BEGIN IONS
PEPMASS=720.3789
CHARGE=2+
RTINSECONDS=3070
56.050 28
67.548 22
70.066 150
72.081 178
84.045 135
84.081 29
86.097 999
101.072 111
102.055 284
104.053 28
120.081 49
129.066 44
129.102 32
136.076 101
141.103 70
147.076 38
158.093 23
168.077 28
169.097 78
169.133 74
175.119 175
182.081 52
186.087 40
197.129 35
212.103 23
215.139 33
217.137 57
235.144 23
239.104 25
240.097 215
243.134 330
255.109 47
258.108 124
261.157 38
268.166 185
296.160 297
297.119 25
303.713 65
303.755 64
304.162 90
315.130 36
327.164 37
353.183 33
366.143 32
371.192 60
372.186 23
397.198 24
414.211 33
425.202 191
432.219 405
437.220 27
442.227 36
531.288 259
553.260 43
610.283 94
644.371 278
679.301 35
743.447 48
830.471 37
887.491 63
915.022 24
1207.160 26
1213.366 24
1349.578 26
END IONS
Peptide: [Gln->pyro-Glu]-QALEQGSVLVQER
Match confidence: confident, 99%
Modifications: cyclisation to pyroglutamate on the N-terminus; Monoisotopic mass: 1438.7416 Da; Error: +1.1 ppm; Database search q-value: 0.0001; Source protein: Large ribosomal subunit protein bL20 (rplT, A0A3F3H048); Location: 114-126; Observed mass: 1438.743 Da; Residues the ladder does not order: Q1-L3
Fragment matches:
72.08  Imm-V
84.05  a1+
86.10  Imm-L/I
101.07  Imm-Q
102.06  Imm-E
158.09  y1-NH3+
175.12  y1+
186.09  int(QG)
215.14  int(LE-CO)
240.10  int(EQ-H2O)
243.13  int(LE)
258.11  int(EQ)
268.17  a3+
296.16  b3+
297.12  int(EQG-H2O)
304.16  y2+
315.13  int(EQG)
353.18  int(LEQ-H2O)
371.19  int(LEQ)
372.19  int(QGSV)
414.21  y3-H2O+
425.20  b4+
432.22  y3+
442.23  int(ALEQ)
531.29  y4+
553.26  b5+
610.28  b6+
644.37  y5+
679.30  b7-H2O+
743.45  y6+
830.47  y7+
887.49  y8+

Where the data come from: Taxon: Fructobacillus tropaeoli. Recorded for this sample: strain: CRL 2034; material: cell-free extract; medium: MRSf; time: 24 h growth; extract: size-exclusion chromatography selenium peak fraction, trypsin digest. Peptides were produced with trypsin as the protease. Precursors were fragmented using HCD; instrument: Q Exactive HF.